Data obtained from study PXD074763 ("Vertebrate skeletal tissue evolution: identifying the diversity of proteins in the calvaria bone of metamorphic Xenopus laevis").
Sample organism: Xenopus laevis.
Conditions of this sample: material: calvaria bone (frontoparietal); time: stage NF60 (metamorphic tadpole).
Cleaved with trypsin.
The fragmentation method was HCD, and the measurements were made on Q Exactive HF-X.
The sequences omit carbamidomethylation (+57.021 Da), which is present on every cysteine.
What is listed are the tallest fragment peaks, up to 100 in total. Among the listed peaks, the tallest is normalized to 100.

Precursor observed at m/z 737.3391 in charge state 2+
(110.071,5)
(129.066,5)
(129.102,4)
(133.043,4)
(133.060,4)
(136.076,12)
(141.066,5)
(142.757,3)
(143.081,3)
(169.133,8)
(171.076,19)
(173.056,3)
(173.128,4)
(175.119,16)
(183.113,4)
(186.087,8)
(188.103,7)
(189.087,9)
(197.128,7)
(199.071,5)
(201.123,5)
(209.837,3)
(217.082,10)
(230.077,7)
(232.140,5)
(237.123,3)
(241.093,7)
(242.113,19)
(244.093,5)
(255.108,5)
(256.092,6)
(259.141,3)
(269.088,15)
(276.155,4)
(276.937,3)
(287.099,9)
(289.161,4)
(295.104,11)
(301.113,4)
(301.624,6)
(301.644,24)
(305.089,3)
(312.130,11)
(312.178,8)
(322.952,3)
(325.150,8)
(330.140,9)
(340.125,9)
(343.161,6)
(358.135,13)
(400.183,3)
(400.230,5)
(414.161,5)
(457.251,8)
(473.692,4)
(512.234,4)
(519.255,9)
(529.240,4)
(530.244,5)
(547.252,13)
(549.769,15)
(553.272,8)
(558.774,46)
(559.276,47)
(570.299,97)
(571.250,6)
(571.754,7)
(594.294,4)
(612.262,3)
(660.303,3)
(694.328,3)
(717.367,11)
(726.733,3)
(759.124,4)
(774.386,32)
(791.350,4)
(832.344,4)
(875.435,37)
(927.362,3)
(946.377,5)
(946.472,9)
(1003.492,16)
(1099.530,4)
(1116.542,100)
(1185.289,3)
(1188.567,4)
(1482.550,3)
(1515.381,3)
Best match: GDGGAP[+15.9949]GATGFP[+15.9949]GPAGR
Confidence in the match: probable
Theoretical neutral mass: 1472.6644 Da
Precursor error: -0.5 ppm
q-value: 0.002
Protein's organism: Xenopus laevis
Neutral mass: 1472.664 Da
Ion assignments: 1116.542 [y(12)] | 570.299 [y(6)] | 559.276 [y(12) 2+ isotope] | 558.774 [y(12) 2+] | 875.435 [y(9)] | 774.386 [y(8)] | 171.076 [P[+15.9949]G internal] | 242.113 [GAP[+15.9949] internal] | 175.119 [y(1)] | 1003.492 [y(11)] | 269.088 [b(4)-H2O] | 549.769 [y(12)-H2O 2+] | 358.135 [b(5)] | 547.252 [P[+15.9949]GATGF internal] | 717.367 [y(7)] | 287.099 [b(4)] | 330.140 [a(5)] | 946.472 [y(10)] | 340.125 [b(5)-H2O] | 186.087 [GGA internal] | 457.251 [y(5)] | 553.272 [y(6)-NH3] | 230.077 [b(3)] | 343.161 [P[+15.9949]GAT internal] | 400.230 [y(4)] | 129.066 [GA internal] | 232.140 [y(2)] | 594.294 [y(13) 2+] | 301.113 [DGGA internal] | 143.081 [P[+15.9949]G-CO internal] | 400.183 [P[+15.9949]GATG internal] | 173.056 [b(2)]